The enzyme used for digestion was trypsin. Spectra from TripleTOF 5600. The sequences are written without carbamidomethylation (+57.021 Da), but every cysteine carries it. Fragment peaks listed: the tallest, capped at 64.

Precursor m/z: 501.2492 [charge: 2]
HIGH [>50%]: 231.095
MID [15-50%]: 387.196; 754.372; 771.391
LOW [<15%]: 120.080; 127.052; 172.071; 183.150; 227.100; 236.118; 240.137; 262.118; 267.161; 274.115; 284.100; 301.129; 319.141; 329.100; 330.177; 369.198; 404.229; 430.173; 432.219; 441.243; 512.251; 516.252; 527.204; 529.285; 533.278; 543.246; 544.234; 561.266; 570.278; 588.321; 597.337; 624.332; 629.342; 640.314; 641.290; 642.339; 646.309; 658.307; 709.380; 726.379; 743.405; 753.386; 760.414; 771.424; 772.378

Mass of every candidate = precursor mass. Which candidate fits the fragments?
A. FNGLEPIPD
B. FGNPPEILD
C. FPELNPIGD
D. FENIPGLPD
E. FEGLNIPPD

A, namely FNGLEPIPD. Matched b and y fragment ions: 9 for A, 1 for B, 0 for C, 3 for D and 4 for E.

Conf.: 99%
Fragment annotation: 231.095 = y2, 441.243 = y4, 570.278 = y5, 262.118 = b2, 319.141 = b3, 432.219 = b4, 561.266 = b5, 658.307 = b6, 771.391 = b7, 301.129 = b3-H2O, 543.246 = b5-H2O, 544.234 = b5-NH3, 640.314 = b6-H2O, 641.290 = b6-NH3, 753.386 = b7-H2O, 754.372 = b7-NH3, 404.229 = a4, 533.278 = a5, 743.405 = a7, 172.071 = internal NG, 227.100 = internal EP, 120.080 = immonium F